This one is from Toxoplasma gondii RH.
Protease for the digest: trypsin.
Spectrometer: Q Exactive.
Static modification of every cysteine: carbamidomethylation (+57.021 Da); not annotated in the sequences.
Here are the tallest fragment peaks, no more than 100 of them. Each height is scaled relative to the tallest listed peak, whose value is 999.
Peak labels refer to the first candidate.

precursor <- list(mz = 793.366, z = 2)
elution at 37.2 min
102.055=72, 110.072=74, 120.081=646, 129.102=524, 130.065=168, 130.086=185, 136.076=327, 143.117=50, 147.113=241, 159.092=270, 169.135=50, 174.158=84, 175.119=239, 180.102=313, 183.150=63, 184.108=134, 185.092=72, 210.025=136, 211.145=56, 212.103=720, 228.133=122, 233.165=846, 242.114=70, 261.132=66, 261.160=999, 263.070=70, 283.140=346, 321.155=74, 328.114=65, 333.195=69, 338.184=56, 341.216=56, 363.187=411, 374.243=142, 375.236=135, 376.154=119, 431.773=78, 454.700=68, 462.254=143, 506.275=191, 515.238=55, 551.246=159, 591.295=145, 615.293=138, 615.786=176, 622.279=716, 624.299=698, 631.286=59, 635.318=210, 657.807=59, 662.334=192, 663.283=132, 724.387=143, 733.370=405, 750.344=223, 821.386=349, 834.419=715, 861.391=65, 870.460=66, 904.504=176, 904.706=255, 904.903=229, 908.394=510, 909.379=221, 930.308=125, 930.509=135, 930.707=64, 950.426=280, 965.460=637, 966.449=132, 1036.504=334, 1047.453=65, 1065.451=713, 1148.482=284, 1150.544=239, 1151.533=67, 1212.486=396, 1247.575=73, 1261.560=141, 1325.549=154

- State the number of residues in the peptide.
  It contains 13 residues.

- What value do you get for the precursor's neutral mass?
  A neutral mass of 1584.717 Da follows from (m/z − 1.00728) × 2.

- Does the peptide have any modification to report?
  Yes, as follows: oxidation on M4.

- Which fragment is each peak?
  175.119 y1 +R, 375.236 y3 +LS, 506.275 y4 +M, 635.318 y5 +E, 750.344 y6 +D, 821.386 y7 +A, 950.426 y8 +E, 1065.451 y9 +D, 1212.486 y10 +M[+15.9949], 663.283 y11^2 +I, 261.160 b2 +LF, 374.243 b3 +I, 1148.482 y10-64, 631.286 y11-64^2, 233.165 a2, 376.154 internal IM[+15.9949]D, 102.055 imm E, 120.081 imm F

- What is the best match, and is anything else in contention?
  LFIM[+15.9949]DEADEMLSR (confidence 99%)

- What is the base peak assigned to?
  At m/z 261.160: b2, corresponding to the first 2 residues (LF), charge 1+.

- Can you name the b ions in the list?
  b2 and b3.

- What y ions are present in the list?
  y1, y3, y4, y5, y6, y7, y8, y9, y10 and y11.